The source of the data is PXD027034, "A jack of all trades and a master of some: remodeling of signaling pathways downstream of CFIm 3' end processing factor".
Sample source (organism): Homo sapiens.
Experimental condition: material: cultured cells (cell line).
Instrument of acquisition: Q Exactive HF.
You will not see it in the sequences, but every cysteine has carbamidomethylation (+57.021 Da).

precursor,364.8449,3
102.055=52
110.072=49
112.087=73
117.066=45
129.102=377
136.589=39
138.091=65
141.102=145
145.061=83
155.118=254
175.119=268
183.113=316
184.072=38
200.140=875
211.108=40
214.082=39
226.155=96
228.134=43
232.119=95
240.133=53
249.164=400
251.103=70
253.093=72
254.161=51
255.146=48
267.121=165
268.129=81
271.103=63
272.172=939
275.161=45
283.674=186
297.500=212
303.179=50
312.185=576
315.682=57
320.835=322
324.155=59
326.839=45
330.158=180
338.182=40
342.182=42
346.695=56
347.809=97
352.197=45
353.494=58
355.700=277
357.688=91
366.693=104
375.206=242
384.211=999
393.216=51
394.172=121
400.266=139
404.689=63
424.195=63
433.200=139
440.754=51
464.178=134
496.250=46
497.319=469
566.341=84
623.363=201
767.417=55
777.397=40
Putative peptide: no confident match